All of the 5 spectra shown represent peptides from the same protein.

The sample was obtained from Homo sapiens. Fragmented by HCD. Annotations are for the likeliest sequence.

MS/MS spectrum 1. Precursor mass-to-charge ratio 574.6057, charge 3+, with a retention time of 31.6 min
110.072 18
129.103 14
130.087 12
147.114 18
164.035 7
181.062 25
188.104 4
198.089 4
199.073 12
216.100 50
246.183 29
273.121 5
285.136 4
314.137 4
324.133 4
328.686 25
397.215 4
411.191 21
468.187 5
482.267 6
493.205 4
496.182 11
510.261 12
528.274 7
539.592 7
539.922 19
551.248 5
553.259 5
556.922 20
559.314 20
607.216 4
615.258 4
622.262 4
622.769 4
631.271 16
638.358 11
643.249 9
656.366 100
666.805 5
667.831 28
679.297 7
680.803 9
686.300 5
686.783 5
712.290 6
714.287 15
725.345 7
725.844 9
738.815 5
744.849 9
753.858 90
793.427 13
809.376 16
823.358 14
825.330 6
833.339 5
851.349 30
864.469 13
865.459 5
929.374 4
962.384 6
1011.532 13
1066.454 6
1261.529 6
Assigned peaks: 147.114 (y1+) | 246.183 (y2+) | 559.314 (y5+) | 656.366 (y6+) | 328.686 (y6++) | 793.427 (y7+) | 397.215 (y7++) | 864.469 (y8+) | 1011.532 (y9+) | 667.831 (y12++) | 725.345 (y13++) | 753.858 (y14++) | 216.100 (b2+) | 273.121 (b3+) | 929.374 (b9+) | 738.815 (b14++) | 129.103 (y1-H2O+) | 130.087 (y1-NH3+) | 638.358 (y6-H2O+) | 744.849 (y14-H2O++) | 809.376 (y15-NH3++) | 198.089 (b2-H2O+) | 199.073 (b2-NH3+) | 622.262 (b12-NH3++) | 188.104 (a2+) | 285.136 (int. HF) | 314.137 (int. PSE) | 324.133 (int. GEH) | 411.191 (int. PPSE) | 510.261 (int. PPSEV) | 110.072 (H immonium) | 622.769 (b12-NH3++ M+1) | 725.844 (y13++ M+1)
Top candidate: SQGDGEHFAHPPSEVK - 0.99

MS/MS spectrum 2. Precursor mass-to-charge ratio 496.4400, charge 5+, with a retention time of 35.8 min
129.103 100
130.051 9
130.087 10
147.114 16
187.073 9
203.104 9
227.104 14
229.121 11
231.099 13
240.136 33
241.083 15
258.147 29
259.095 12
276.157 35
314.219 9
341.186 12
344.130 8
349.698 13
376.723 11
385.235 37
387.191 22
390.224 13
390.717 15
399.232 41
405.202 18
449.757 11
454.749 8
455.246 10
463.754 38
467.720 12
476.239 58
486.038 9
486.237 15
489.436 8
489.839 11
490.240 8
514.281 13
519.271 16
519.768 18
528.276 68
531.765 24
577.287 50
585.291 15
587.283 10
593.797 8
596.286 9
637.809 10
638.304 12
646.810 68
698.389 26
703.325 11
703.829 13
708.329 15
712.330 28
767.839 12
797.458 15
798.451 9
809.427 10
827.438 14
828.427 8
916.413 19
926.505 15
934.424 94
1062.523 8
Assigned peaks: 147.114 (y1+) | 276.157 (y2+) | 405.202 (y3+) | 203.104 (y3++) | 476.239 (y4+) | 577.287 (y5+) | 708.329 (y6+) | 934.424 (y8+) | 467.720 (y8++) | 1062.523 (y9+) | 531.765 (y9++) | 596.286 (y10++) | 646.810 (y11++) | 712.330 (y12++) | 314.219 (b3+) | 698.389 (b7+) | 349.698 (b7++) | 797.458 (b8+) | 399.232 (b8++) | 926.505 (b9+) | 463.754 (b9++) | 528.276 (b10++) | 593.797 (b11++) | 129.103 (y1-H2O+) | 130.087 (y1-NH3+) | 258.147 (y2-H2O+) | 387.191 (y3-H2O+) | 916.413 (y8-H2O+) | 587.283 (y10-H2O++) | 637.809 (y11-H2O++) | 703.325 (y12-H2O++) | 341.186 (b7-NH3++) | 390.224 (b8-H2O++) | 390.717 (b8-NH3++) | 454.749 (b9-H2O++) | 519.271 (b10-H2O++) | 519.768 (b10-NH3++) | 187.073 (int. GE) | 227.104 (int. PE) | 229.121 (int. EV) | 231.099 (int. TE) | 241.083 (int. EE-H2O) | 259.095 (int. EE) | 490.240 (int. MTEK) | 455.246 (b9-H2O++ M+1) | 703.829 (y12-H2O++ M+1)
Top candidate: KGKPTGEVEEMTEKPEMTAEEK - 0.90

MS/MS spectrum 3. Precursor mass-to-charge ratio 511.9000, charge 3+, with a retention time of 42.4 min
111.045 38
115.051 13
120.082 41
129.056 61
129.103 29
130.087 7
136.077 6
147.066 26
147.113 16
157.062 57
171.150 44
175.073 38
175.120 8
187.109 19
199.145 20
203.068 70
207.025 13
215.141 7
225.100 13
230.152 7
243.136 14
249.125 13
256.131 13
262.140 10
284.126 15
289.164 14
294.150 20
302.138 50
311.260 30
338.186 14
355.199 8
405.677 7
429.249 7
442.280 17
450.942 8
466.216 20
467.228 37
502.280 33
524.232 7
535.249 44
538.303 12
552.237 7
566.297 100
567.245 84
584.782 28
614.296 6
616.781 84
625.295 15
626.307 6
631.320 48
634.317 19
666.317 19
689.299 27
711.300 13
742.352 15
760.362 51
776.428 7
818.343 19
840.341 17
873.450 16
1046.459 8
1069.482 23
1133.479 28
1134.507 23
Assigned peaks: 147.113 (y1+) | 294.150 (y2+) | 552.237 (y4+) | 689.299 (y5+) | 818.343 (y6+) | 466.216 (y7++) | 1046.459 (y8+) | 1133.479 (y9+) | 567.245 (y9++) | 616.781 (y10++) | 666.317 (y11++) | 203.068 (b2+) | 302.138 (b3+) | 129.103 (y1-H2O+) | 130.087 (y1-NH3+) | 230.152 (y2-CH4SO+) | 625.295 (y5-CH4SO+) | 1069.482 (y9-CH4SO+) | 535.249 (y9-CH4SO++) | 584.782 (y10-CH4SO++) | 634.317 (y11-CH4SO++) | 284.126 (b3-H2O+) | 175.073 (a2+)
Top candidate: SDVVSDLEHEEM[+15.9949]K - 0.99

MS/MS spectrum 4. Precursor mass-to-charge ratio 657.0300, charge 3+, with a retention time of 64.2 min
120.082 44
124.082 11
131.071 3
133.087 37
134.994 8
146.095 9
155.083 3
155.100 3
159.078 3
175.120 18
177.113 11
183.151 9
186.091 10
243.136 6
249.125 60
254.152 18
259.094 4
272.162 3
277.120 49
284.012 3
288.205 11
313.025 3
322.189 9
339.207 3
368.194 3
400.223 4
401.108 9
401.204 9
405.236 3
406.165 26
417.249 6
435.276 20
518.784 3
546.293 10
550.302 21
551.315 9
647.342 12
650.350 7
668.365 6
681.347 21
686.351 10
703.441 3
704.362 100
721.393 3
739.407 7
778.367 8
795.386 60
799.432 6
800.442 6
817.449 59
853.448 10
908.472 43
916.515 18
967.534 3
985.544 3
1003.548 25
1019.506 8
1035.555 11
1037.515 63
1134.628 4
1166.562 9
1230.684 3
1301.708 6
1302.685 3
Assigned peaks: 175.120 (y1+) | 288.205 (y2+) | 417.249 (y3+) | 546.293 (y4+) | 647.342 (y5+) | 704.362 (y6+) | 817.449 (y7+) | 916.515 (y8+) | 1003.548 (y9+) | 1230.684 (y11+) | 1301.708 (y12+) | 159.078 (b2+) | 272.162 (b3+) | 401.204 (b4+) | 668.365 (b7+) | 739.407 (b8+) | 853.448 (b9+) | 400.223 (y3-NH3+) | 686.351 (y6-H2O+) | 799.432 (y7-H2O+) | 985.544 (y9-H2O+) | 550.302 (y10-NH3++) | 254.152 (b3-H2O+) | 650.350 (b7-H2O+) | 721.393 (b8-H2O+) | 1035.555 (b11-H2O+) | 1134.628 (b12-H2O+) | 155.083 (int. GP) | 243.136 (int. IE) | 259.094 (int. EE) | 339.207 (int. GPIA) | 800.442 (y7-H2O+ M+1)
Top candidate: ASIEGPIANLSVLGTEELR - 0.99

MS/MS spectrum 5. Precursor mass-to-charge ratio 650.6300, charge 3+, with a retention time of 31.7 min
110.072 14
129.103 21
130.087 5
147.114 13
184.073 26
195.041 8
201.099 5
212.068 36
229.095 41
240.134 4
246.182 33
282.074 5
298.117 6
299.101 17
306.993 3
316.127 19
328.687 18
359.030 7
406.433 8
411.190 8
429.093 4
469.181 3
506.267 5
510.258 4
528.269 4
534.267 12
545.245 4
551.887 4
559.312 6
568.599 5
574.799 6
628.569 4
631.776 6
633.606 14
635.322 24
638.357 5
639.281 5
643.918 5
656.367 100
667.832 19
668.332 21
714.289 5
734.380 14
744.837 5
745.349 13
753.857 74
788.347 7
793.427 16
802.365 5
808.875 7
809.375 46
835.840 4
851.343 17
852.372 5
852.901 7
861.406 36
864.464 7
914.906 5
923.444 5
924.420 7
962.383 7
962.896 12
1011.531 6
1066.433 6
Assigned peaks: 147.114 (y1+) | 246.182 (y2+) | 559.312 (y5+) | 656.367 (y6+) | 328.687 (y6++) | 793.427 (y7+) | 864.464 (y8+) | 1011.531 (y9+) | 506.267 (y9++) | 574.799 (y10++) | 667.832 (y12++) | 753.857 (y14++) | 861.406 (y16++) | 229.095 (b2+) | 316.127 (b3+) | 129.103 (y1-H2O+) | 130.087 (y1-NH3+) | 638.357 (y6-H2O+) | 745.349 (y14-NH3++) | 808.875 (y15-H2O++) | 809.375 (y15-NH3++) | 212.068 (b2-NH3+) | 298.117 (b3-H2O+) | 299.101 (b3-NH3+) | 201.099 (a2+) | 411.190 (int. PPSE) | 510.258 (int. PPSEV) | 110.072 (H immonium) | 668.332 (y12++ M+1)
Top candidate: NNSQGDGEHFAHPPSEVK - 0.90

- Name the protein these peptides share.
  Cilia- and flagella-associated protein 36 (CFAP36, Q96G28).

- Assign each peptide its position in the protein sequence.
  SDVVSDLEHEEMK (143-155), NNSQGDGEHFAHPPSEVK (199-216), SQGDGEHFAHPPSEVK (201-216), ASIEGPIANLSVLGTEELR (252-270), KGKPTGEVEEMTEKPEMTAEEK (301-322).

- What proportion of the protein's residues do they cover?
  The protein has 342 residues and they cover 72 of them (21%).